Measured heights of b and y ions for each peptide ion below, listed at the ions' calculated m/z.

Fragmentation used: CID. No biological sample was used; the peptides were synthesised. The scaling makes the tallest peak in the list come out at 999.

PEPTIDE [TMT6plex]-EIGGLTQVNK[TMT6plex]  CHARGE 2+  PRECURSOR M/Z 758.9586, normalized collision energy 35
359.213 769 b1
376.276 450 y1
409.750 10 y5++
472.297 410 b2
490.319 549 y2
529.318 330 b3
579.856 20 y9++
586.340 350 b4
589.387 440 y3
699.424 659 b5
717.446 470 y4
800.472 350 b6
818.493 749 y5
928.530 529 b7
931.577 220 y6
988.599 390 y7
1027.599 400 b8
1045.620 999 y8
1141.641 460 b9
1158.704 799 y9

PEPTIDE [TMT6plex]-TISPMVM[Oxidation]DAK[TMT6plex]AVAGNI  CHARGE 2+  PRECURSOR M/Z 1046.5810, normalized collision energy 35
531.334 222 b3
759.427 222 b5
774.930 111 b10++
810.449 222 b11++
858.496 222 b6
859.983 444 b12++
895.501 444 b13++
901.567 111 y7
924.012 222 b14++
972.604 666 y8
981.034 999 b15++
1005.531 888 b7
1120.558 333 b8
1561.828 111 y13

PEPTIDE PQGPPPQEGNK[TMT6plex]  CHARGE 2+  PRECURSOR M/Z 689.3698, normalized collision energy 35
226.119 50 b2
283.140 25 b3
376.276 75 y1
380.193 25 b4
451.251 75 y6++
477.246 25 b5
490.319 50 y2
499.777 475 y7++
547.340 275 y3
548.303 874 y8++
576.814 999 y9++
640.843 100 y10++
676.383 150 y4
702.357 25 b7
831.400 75 b8
901.494 200 y6
998.547 300 y7
1002.464 25 b10
1095.600 125 y8
1152.621 275 y9

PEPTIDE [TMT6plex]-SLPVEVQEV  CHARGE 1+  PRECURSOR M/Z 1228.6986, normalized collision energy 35
430.286 290 b2
527.339 40 b3
626.407 270 b4
755.450 999 b5
799.420 220 y7
854.518 749 b6
912.504 100 y8
982.577 659 b7
1111.620 959 b8

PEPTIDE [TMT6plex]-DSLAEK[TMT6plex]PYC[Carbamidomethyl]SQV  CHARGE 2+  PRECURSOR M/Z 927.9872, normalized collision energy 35
345.197 160 b1
432.229 120 b2
493.208 20 y4
545.313 180 b3
551.829 230 b6++
600.355 40 b7++
616.350 220 b4
681.887 150 b8++
745.393 400 b5
753.324 310 y6
761.902 250 b9++
805.418 220 b10++
869.448 999 b11++
1102.651 619 b6
1110.582 400 y7
1239.624 140 y8
1310.661 190 y9
1362.767 50 b8
1423.745 50 y10
1510.777 180 y11
1609.830 10 b10

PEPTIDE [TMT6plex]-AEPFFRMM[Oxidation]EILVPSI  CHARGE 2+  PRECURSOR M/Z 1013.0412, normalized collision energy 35
316.187 30 y3
415.255 20 y4
430.250 30 b2
528.339 10 y5
628.312 20 b8++
692.833 50 b9++
749.893 130 y12++
770.466 20 y7
805.917 430 b11++
855.451 999 b12++
862.941 10 y14++
903.978 20 b13++
917.501 40 y8
947.494 50 b14++
977.541 20 b6
1497.743 10 b10
1595.832 20 y13
1610.827 30 b11
1709.896 110 b12

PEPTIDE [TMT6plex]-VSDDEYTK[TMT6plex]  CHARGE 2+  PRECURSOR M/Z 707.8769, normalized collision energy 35
329.239 230 b1
376.276 180 y1
385.218 10 y4++
416.271 50 b2
442.732 20 y5++
477.323 180 y2
531.298 779 b3
543.761 40 y7++
640.387 270 y3
646.325 999 b4
769.429 789 y4
775.367 200 b5
884.456 769 y5
938.430 150 b6
999.483 90 y6
1039.478 100 b7
1086.515 440 y7